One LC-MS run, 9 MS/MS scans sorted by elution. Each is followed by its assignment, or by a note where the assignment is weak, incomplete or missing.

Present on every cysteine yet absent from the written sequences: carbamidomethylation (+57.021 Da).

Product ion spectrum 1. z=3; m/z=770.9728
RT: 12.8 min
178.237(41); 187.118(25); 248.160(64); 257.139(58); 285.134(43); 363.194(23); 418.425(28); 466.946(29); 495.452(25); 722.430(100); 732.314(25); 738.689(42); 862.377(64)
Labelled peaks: 248.160 is y_2, 257.139 is a_2, 285.134 is b_2, 363.194 is y_3, 862.377 is y_8
Rank 1: HFKS[Phospho]PTKESCS[Phospho]PSEADDTK
Assignment confidence: 35%
Lower-ranked matches: HFKS[Phospho]PTKES[Phospho]CSPSEADDTK - 10%; HFKSPTKES[Phospho]CS[Phospho]PSEADDTK - 5%

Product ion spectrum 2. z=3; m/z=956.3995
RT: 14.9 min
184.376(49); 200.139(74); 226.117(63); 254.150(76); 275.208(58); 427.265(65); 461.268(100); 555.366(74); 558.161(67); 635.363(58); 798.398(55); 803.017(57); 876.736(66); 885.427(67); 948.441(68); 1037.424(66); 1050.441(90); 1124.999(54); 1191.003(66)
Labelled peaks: 226.117 is b_2-NH3, 254.150 is internal PGV, 275.208 is y_2, 427.265 is b_4, 461.268 is y_4, 555.366 is b_5, 948.441 is y_8
Rank 1: KNLAKPGVTSTS[Phospho]DS[Phospho]EDEDDQEGEKK
Assignment confidence: 10%
Lower-ranked matches: KNLAKPGVTS[Phospho]TSDS[Phospho]EDEDDQEGEKK - 10%; KNLAKPGVTS[Phospho]TS[Phospho]DSEDEDDQEGEKK - 10%; KNLAKPGVT[Phospho]STSDS[Phospho]EDEDDQEGEKK - 5%

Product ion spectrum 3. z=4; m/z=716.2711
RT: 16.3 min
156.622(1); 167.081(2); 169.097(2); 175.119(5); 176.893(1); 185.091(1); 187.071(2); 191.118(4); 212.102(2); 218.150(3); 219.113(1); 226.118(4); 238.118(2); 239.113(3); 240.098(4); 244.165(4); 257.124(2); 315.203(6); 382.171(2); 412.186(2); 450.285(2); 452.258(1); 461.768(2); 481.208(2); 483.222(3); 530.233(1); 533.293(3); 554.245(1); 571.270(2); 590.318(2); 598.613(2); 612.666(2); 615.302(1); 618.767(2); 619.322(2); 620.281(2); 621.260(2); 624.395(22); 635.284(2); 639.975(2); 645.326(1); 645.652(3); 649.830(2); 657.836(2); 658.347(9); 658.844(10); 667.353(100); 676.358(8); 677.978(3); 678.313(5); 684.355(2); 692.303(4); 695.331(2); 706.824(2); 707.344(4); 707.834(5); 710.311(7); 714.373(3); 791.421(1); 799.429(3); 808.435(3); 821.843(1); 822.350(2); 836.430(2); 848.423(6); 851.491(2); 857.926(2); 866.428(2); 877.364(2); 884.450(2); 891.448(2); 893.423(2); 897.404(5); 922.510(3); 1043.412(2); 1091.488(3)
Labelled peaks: 175.119 is y_1, 191.118 is a_2, 219.113 is b_2, 554.245 is y_4-NH3, 571.270 is y_4, 635.284 is y_10^2, 821.843 is y_13^2, 822.350 is y_13^2 isotope, 836.430 is y_6, 877.364 is y_14-H2O^2
Rank 1: AFGES[Phospho]STESDEDEEEGCSHKHCVR
Assignment confidence: 25%
Lower-ranked matches: AFGESS[Phospho]TESDEDEEEGCSHKHCVR - 25%; AFGESSTES[Phospho]DEDEEEGCSHKHCVR - 20%; AFGESST[Phospho]ESDEDEEEGCSHKHCVR - 15%

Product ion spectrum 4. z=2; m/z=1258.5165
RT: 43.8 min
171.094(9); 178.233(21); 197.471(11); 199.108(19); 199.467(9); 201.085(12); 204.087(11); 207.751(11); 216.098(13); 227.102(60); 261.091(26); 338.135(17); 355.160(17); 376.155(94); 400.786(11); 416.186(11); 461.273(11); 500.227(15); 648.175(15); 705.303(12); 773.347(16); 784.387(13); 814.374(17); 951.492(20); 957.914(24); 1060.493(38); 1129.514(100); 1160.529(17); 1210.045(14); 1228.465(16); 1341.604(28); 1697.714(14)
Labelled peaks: 199.108 is internal PE-CO, 201.085 is internal AE, 216.098 is b_2, 227.102 is internal PE, 261.091 is y_2-H2O, 355.160 is internal EQP, 376.155 is y_3, 500.227 is b_4, 784.387 is b_6, 814.374 is b_14-H3PO4^2, 1060.493 is b_8, 1129.514 is b_9-H3PO4, 1341.604 is b_11-H3PO4
Rank 1: TNFHQRFES[Phospho]PDSQASAEQPEM
Assignment confidence: 85%
Lower-ranked matches: none close
Elemental formula: C102H151N30O41PS | Mass error: +2.9 ppm | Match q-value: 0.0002

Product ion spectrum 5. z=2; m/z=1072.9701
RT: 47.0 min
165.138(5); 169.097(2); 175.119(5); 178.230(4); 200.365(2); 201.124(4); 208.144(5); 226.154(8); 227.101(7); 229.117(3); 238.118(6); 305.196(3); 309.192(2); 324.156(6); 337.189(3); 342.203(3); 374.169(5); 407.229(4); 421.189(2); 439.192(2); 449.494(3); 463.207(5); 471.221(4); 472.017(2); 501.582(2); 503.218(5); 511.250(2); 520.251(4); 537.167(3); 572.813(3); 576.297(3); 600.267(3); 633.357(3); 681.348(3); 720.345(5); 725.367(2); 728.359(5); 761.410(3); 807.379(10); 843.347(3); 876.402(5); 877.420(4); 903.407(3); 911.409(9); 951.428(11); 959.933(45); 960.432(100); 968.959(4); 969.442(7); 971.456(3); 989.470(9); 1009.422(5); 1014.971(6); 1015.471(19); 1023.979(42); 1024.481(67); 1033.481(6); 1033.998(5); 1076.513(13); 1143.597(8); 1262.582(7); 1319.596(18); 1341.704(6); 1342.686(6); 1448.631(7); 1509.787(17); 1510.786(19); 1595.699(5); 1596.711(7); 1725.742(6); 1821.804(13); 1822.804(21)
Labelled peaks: 175.119 is y_1, 208.144 is b_2-H2O, 226.154 is b_2, 305.196 is b_3-H2O, 324.156 is internal PPE, 374.169 is internal PEF, 463.207 is y_3, 471.221 is internal PPEF, 576.297 is y_4, 600.267 is internal PPEFE, 720.345 is y_6, 728.359 is b_6, 807.379 is y_7, 876.402 is y_8-H3PO4, 911.409 is y_17-H3PO4^2, 959.933 is y_18-H3PO4^2, 960.432 is y_18-H3PO4^2 isotope, 971.456 is b_9, 989.470 is y_9-H3PO4, 1023.979 is prec-H3PO4^2, 1024.481 is prec-H3PO4^2 isotope, 1076.513 is y_10-H3PO4, 1262.582 is y_12-H3PO4, 1319.596 is y_13-H3PO4, 1448.631 is y_14-H3PO4, 1595.699 is y_15-H3PO4, 1596.711 is y_15-H3PO4 isotope, 1821.804 is y_17-H3PO4, 1822.804 is y_17-H3PO4 isotope
Rank 1: KPPEFEGGESLS[Phospho]SGSLCQR
Assignment confidence: 90%
Lower-ranked matches: none close
Elemental formula: C86H138N25O35PS | Mass error: +0.5 ppm

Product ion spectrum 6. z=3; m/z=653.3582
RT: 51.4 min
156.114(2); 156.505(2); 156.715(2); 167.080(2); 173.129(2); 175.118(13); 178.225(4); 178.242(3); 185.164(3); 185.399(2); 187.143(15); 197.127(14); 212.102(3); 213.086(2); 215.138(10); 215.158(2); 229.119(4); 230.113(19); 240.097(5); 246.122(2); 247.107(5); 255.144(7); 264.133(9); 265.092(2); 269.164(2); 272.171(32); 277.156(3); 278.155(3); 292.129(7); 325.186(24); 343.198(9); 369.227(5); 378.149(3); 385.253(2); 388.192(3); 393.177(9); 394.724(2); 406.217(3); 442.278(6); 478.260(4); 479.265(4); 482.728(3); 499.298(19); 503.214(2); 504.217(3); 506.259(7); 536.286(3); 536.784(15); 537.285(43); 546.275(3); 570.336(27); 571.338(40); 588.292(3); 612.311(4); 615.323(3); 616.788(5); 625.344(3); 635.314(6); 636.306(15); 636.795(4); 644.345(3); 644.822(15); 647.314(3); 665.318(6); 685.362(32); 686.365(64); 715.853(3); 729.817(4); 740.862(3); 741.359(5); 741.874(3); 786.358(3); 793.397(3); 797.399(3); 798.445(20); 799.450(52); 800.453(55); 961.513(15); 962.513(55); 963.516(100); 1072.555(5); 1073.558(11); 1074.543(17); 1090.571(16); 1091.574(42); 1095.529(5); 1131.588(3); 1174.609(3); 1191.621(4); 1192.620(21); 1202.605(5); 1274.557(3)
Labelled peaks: 175.118 is y_1, 255.144 is y_2-NH3, 272.171 is y_2, 277.156 is y_6-NH3^2, 325.186 is internal GLGP, 442.278 is y_4, 499.298 is y_5, 570.336 is y_6
Rank 1: SGRLTERDGGFVIAGLGPR
Assignment confidence: 90%
Lower-ranked matches: none close
Elemental formula: C84H140N28O26 | Mass error: +1.7 ppm | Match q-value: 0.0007
Further peaks fit a co-eluting peptide: ITQYLDAGGIPR (2+), giving 215.138 is b_2, 343.198 is b_3, 385.253 is y_3, 506.259 is b_4, 685.362 is y_7, 798.445 is y_8, 961.513 is y_9

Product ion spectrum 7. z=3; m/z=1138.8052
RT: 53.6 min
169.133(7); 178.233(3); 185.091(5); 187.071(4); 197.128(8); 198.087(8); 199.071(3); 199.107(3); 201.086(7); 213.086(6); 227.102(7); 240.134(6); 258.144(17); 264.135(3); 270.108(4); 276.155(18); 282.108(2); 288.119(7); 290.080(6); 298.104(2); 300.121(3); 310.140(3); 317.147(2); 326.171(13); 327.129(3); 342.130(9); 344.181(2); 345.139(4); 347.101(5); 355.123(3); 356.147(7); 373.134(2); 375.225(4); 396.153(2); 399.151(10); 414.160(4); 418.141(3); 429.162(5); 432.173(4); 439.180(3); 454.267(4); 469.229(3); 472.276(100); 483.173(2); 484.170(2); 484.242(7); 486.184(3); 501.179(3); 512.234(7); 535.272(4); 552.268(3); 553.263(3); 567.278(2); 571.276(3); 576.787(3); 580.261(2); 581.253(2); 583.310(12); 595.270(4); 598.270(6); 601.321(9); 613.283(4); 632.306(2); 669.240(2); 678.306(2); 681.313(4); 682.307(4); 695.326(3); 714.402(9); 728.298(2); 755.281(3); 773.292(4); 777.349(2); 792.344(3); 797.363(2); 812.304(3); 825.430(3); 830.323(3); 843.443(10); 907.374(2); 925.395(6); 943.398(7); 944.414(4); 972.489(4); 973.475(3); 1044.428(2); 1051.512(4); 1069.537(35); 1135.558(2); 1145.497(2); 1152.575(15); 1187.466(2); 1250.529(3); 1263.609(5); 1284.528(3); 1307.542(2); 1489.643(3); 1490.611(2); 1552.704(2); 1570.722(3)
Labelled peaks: 169.133 is internal PV-CO, 185.091 is internal SP, 187.071 is internal EG, 197.128 is internal PV, 198.087 is b_3-H2O, 199.107 is internal PE-CO, 201.086 is internal AE, 213.086 is internal PD, 227.102 is internal PE, 258.144 is y_2-H2O, 270.108 is internal SAE-H2O, 276.155 is y_2, 282.108 is internal SPD-H2O, 288.119 is internal SAE, 290.080 is internal EC, 300.121 is internal SPD, 317.147 is a_4, 326.171 is internal EPV, 327.129 is b_4-H2O, 342.130 is internal PDE, 345.139 is b_4, 347.101 is internal GEC, 356.147 is internal PEE, 373.134 is internal EGEG, 375.225 is y_3, 399.151 is internal PDEG, 414.160 is b_5-H2O, 418.141 is internal CEQ, 429.162 is internal ESPD, 432.173 is b_5, 454.267 is y_4-H2O, 469.229 is internal PEEL, 472.276 is y_4, 512.234 is internal PDEGI, 535.272 is y_9^2, 576.787 is y_10-H3PO4^2, 583.310 is y_5-H2O, 598.270 is internal PEELE, 601.321 is y_5, 613.283 is internal PDEGIT, 695.326 is internal PEELEP, 714.402 is y_6, 755.281 is b_8-H2O, 773.292 is b_8, 812.304 is b_9-H2O, 825.430 is y_7-H2O, 830.323 is b_9, 843.443 is y_7, 925.395 is b_10-H2O, 943.398 is b_10, 972.489 is y_8, 1069.537 is y_9, 1145.497 is b_12, 1152.575 is y_10-H3PO4, 1284.528 is y_22-NH3^2, 1489.643 is y_12-H2O, 1490.611 is y_12-NH3
Rank 1: GSAESPDEGITTTEGEGECEQT[Phospho]PEELEPVEK
Assignment confidence: 99%
Lower-ranked matches: none close
Elemental formula: C135H213N34O65PS | Mass error: +2.1 ppm

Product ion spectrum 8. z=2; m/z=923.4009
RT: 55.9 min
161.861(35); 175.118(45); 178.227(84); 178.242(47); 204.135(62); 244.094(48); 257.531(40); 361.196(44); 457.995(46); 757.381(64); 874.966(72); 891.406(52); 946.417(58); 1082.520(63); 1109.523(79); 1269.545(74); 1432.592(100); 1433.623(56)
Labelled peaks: 175.118 is y_1, 244.094 is b_3, 361.196 is y_2, 1109.523 is y_9, 1269.545 is y_10, 1432.592 is y_11
Rank 1: GDAAVYCYQAEAGEWR
Assignment confidence: 90%
Lower-ranked matches: none close
Elemental formula: C80H112N22O27S | Mass error: +4.6 ppm | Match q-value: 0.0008

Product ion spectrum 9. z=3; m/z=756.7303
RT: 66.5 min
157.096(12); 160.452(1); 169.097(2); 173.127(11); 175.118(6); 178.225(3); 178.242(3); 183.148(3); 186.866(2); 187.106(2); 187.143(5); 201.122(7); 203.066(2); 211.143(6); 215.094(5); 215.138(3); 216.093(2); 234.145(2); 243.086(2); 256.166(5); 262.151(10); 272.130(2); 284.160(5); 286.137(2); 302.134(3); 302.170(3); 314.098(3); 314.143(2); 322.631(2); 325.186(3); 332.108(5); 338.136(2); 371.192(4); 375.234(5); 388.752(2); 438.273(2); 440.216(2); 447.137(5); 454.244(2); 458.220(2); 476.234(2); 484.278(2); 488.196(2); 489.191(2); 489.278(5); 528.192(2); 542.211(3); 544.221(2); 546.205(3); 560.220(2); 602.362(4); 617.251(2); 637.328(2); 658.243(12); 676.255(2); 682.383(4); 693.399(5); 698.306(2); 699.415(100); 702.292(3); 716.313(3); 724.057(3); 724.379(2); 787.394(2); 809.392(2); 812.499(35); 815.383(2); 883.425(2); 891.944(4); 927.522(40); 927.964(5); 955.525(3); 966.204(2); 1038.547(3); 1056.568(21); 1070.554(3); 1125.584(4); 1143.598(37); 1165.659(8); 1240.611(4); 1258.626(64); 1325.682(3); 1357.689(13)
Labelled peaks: 173.127 is a_2, 201.122 is b_2, 234.145 is y_2, 284.160 is b_3-H2O, 302.170 is b_3, 693.399 is y_6, 883.425 is y_15-NH3^2, 891.944 is y_15^2, 955.525 is y_8, 1165.659 is y_10, 1325.682 is y_11
Rank 1: SITIANQTNCPLYVTKVMSK
Assignment confidence: 90%
Lower-ranked matches: none close
Elemental formula: C98H166N26O31S2 | Mass error: +1.6 ppm | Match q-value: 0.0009

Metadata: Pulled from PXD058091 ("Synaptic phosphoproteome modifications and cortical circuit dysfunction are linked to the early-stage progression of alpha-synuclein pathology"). Source organism: Mus musculus. Cortex homogenized in ammonium bicarbonate with inhibitors, acetone precipitated, reduced/alkylated (iodoethanol), barocycler trypsin digestion, C18 desalting, PolyMAC phosphopeptide enrichment; nanoLC C18 160-min gradient, Orbitrap Fusion Lumos DDA HCD. Proteolytic enzyme: trypsin. Fragment spectra were generated by HCD and measured on Orbitrap Fusion Lumos.